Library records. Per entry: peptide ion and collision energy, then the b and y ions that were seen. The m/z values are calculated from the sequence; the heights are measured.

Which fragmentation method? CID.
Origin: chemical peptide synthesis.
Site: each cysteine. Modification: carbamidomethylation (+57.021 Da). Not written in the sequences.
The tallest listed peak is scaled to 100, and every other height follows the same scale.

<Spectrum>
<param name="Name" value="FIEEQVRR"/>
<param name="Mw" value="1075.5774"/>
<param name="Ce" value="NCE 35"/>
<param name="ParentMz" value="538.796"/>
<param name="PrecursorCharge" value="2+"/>
<mz>175.119 261.160 279.677 331.220 344.198 390.202 408.720 430.288 465.262 519.245 558.347 647.304 687.390 746.372 816.432 902.473 929.516</mz>
<i>51 39 30 7 92 16 52 19 36 13 26 7 13 8 24 100 7</i>
<annotation>"y(1)" "b(2)" "y(4)^2" "y(2)" "y(5)^2" "b(3)" "y(6)^2" "y(3)" "y(7)^2" "b(4)" "y(4)" "b(5)" "y(5)" "b(6)" "y(6)" "b(7)" "y(7)"</annotation>
</Spectrum>

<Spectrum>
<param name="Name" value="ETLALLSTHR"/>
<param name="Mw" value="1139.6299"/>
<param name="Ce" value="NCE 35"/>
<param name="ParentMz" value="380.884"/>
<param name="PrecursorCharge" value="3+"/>
<mz>175.119 207.116 231.098 250.632 307.174 312.178 344.182 363.716 399.235 413.226 415.219 455.777 500.258 506.301 528.303 613.342 641.387 726.426 829.467</mz>
<i>1 1 1 8 100 1 1 47 30 1 1 11 1 1 1 1 1 1 1</i>
<annotation>"y(1)" "y(3)^2" "b(2)" "y(4)^2" "y(5)^2" "y(2)" "b(3)" "y(6)^2" "y(7)^2" "y(3)" "b(4)" "y(8)^2" "y(4)" "y(9)^2" "b(5)" "y(5)" "b(6)" "y(6)" "b(8)"</annotation>
</Spectrum>

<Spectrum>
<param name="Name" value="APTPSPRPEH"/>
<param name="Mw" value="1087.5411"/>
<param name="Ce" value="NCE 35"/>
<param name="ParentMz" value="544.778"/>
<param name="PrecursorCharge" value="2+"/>
<mz>156.077 169.097 270.145 285.119 318.167 354.195 361.683 367.198 382.172 402.722 410.209 454.230 460.733 467.243 509.259 538.273 551.282 635.326 707.383 722.358 804.436 819.411 920.458 933.479 1017.511</mz>
<i>1 3 17 1 1 1 4 1 3 1 60 5 59 7 18 1 1 16 5 7 1 100 18 13 1</i>
<annotation>"y(1)" "b(2)" "b(3)" "y(2)" "y(5)^2" "b(7)^2" "y(6)^2" "b(4)" "y(3)" "b(8)^2" "y(7)^2" "b(5)" "y(8)^2" "b(9)^2" "y(9)^2" "y(4)" "b(6)" "y(5)" "b(7)" "y(6)" "b(8)" "y(7)" "y(8)" "b(9)" "y(9)"</annotation>
</Spectrum>

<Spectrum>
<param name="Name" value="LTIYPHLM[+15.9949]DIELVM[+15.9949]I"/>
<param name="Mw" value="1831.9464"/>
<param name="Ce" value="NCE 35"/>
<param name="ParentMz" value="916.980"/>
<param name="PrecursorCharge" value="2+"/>
<mz>279.137 328.223 378.206 491.286 491.290 550.776 620.332 671.839 671.841 725.398 728.381 733.416 753.373 777.915 838.482 851.433 860.438 985.518 995.479 1100.544 1108.563 1213.629 1245.622 1342.671 1342.675 1455.755 1505.738 1554.824 1618.822</mz>
<i>20 1 10 8 8 1 7 5 5 4 10 4 13 15 3 81 6 3 2 5 1 25 1 50 50 27 5 100 1</i>
<annotation>"y(2)" "b(3)" "y(3)" "b(4)" "y(4)" "b(9)^2" "y(5)" "b(11)^2" "y(11)^2" "b(6)" "b(12)^2" "y(6)" "y(12)^2" "b(13)^2" "b(7)" "b(14)^2" "y(14)^2" "b(8)" "y(8)" "b(9)" "y(9)" "b(10)" "y(10)" "b(11)" "y(11)" "b(12)" "y(12)" "b(13)" "y(13)"</annotation>
</Spectrum>

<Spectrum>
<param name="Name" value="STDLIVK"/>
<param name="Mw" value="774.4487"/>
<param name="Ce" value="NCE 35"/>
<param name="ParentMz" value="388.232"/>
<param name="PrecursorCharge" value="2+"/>
<mz>147.113 189.087 246.181 304.114 344.716 359.265 417.198 472.349 530.282 587.376 629.350 688.424</mz>
<i>7 30 8 3 2 5 4 6 6 100 9 5</i>
<annotation>"y(1)" "b(2)" "y(2)" "b(3)" "y(6)^2" "y(3)" "b(4)" "y(4)" "b(5)" "y(5)" "b(6)" "y(6)"</annotation>
</Spectrum>

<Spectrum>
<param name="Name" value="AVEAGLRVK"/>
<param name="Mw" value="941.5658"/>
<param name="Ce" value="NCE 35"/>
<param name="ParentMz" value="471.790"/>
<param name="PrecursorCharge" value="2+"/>
<mz>147.113 171.113 246.181 258.187 286.698 300.155 322.216 349.203 371.193 386.737 398.737 402.282 428.214 436.272 515.366 541.298 572.388 643.425 697.399 772.468 796.468 871.536</mz>
<i>4 34 6 1 1 19 8 2 9 99 1 13 4 26 15 3 78 84 14 100 23 1</i>
<annotation>"y(1)" "b(2)" "y(2)" "y(4)^2" "y(5)^2" "b(3)" "y(6)^2" "b(7)^2" "b(4)" "y(7)^2" "b(8)^2" "y(3)" "b(5)" "y(8)^2" "y(4)" "b(6)" "y(5)" "y(6)" "b(7)" "y(7)" "b(8)" "y(8)"</annotation>
</Spectrum>

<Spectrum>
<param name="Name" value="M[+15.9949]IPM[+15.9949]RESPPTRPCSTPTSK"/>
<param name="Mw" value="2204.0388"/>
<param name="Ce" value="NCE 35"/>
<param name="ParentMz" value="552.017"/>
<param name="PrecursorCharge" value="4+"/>
<mz>234.145 261.127 267.150 310.666 331.162 335.193 345.175 358.180 395.683 411.208 432.245 439.199 439.208 443.553 443.559 472.570 475.904 505.215 515.584 517.258 529.248 533.293 536.252 558.258 567.618 567.782 591.941 616.309 616.629 620.325 624.292 661.316 664.826 664.835 686.985 708.351 713.352 772.872 780.356 790.359 793.368 836.884 850.923 877.391 877.408 887.408 924.441 972.967 974.443 986.458 1029.974 1033.510 1071.496</mz>
<i>3 10 1 1 1 1 1 1 3 1 2 11 11 14 14 4 2 2 4 5 8 8 100 1 2 2 1 15 15 6 2 2 32 32 7 5 2 1 1 1 1 1 1 4 4 1 1 1 1 1 1 1 1</i>
<annotation>"y(2)" "b(2)" "y(5)^2" "y(6)^2" "b(5)^2" "y(3)" "y(9)^3" "b(3)" "b(6)^2" "y(11)^3" "y(4)" "b(7)^2" "y(8)^2" "b(11)^3" "y(12)^3" "y(13)^3" "b(12)^3" "b(4)" "y(14)^3" "y(9)^2" "b(13)^3" "y(5)" "b(9)^2" "b(14)^3" "y(15)^3" "y(10)^2" "b(15)^3" "y(11)^2" "y(16)^3" "y(6)" "b(16)^3" "b(5)" "b(11)^2" "y(12)^2" "b(18)^3" "y(13)^2" "b(12)^2" "y(14)^2" "y(7)" "b(6)" "b(13)^2" "b(14)^2" "y(15)^2" "b(7)" "y(8)" "b(15)^2" "y(16)^2" "y(17)^2" "b(8)" "b(17)^2" "b(18)^2" "y(9)" "b(9)"</annotation>
</Spectrum>

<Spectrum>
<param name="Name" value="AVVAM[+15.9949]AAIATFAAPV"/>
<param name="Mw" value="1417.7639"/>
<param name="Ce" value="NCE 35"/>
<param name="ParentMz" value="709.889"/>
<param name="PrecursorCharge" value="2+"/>
<mz>215.139 270.181 286.176 341.218 357.213 488.254 504.282 559.291 605.329 630.328 676.366 743.412 789.451 814.449 860.488 915.497 931.525 1062.565 1078.560 1133.602 1149.597 1204.639 1301.692</mz>
<i>35 2 6 2 3 4 9 8 11 17 58 64 18 10 3 12 5 7 2 18 6 100 1</i>
<annotation>"y(2)" "b(3)" "y(3)" "b(4)" "y(4)" "b(5)" "y(5)" "b(6)" "y(6)" "b(7)" "y(7)" "b(8)" "y(8)" "b(9)" "y(9)" "b(10)" "y(10)" "b(11)" "y(11)" "b(12)" "y(12)" "b(13)" "b(14)"</annotation>
</Spectrum>

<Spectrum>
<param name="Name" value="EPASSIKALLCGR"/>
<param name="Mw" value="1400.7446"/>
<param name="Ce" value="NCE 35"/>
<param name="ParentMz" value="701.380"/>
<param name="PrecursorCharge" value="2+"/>
<mz>227.103 232.140 298.140 345.192 357.195 385.172 392.171 409.239 449.256 472.204 505.255 509.297 552.813 585.288 588.332 614.324 618.339 636.858 689.376 713.383 784.420 817.471 897.504 930.555 1010.588 1017.587 1104.619 1170.619 1175.656 1227.640 1272.709</mz>
<i>2 3 1 1 2 2 13 4 1 3 20 5 15 6 20 20 22 100 50 5 6 39 5 11 4 9 7 1 3 1 4</i>
<annotation>"b(2)" "y(2)" "b(3)" "y(6)^2" "b(7)^2" "b(4)" "y(3)" "y(7)^2" "b(9)^2" "b(5)" "y(4)" "y(9)^2" "y(10)^2" "b(6)" "y(11)^2" "b(12)^2" "y(5)" "y(12)^2" "y(6)" "b(7)" "b(8)" "y(7)" "b(9)" "y(8)" "b(10)" "y(9)" "y(10)" "b(11)" "y(11)" "b(12)" "y(12)"</annotation>
</Spectrum>

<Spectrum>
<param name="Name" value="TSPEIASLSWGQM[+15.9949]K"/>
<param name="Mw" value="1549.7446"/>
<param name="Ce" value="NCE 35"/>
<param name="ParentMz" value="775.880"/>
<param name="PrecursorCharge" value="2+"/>
<mz>286.140 294.148 415.182 422.207 433.215 479.228 512.250 528.266 568.792 599.304 633.313 665.308 681.840 686.336 725.356 752.340 799.420 865.424 886.452 952.456 1023.493 1072.531 1129.552 1136.577 1257.611 1265.620 1362.672 1404.646</mz>
<i>1 1 3 2 1 10 1 4 1 5 1 12 100 2 1 26 4 7 4 19 19 3 3 4 2 1 2 1</i>
<annotation>"b(3)" "y(2)" "b(4)" "y(3)" "y(7)^2" "y(4)" "y(9)^2" "b(5)" "y(10)^2" "b(6)" "y(11)^2" "y(5)" "y(12)^2" "b(7)" "y(13)^2" "y(6)" "b(8)" "y(7)" "b(9)" "y(8)" "y(9)" "b(10)" "b(11)" "y(10)" "b(12)" "y(11)" "y(12)" "b(13)"</annotation>
</Spectrum>

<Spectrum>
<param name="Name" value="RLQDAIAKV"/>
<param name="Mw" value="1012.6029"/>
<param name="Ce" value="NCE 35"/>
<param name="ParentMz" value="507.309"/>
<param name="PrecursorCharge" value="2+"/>
<mz>246.181 251.173 257.143 270.192 292.661 317.218 349.203 398.251 429.258 430.302 448.769 501.340 513.278 584.315 616.366 697.399 744.425 768.436 857.509 896.531</mz>
<i>14 1 1 1 1 11 1 2 1 1 4 12 25 11 1 56 1 100 1 5</i>
<annotation>"y(2)" "y(5)^2" "b(4)^2" "b(2)" "b(5)^2" "y(3)" "b(6)^2" "b(3)" "y(8)^2" "y(4)" "b(8)^2" "y(5)" "b(4)" "b(5)" "y(6)" "b(6)" "y(7)" "b(7)" "y(8)" "b(8)"</annotation>
</Spectrum>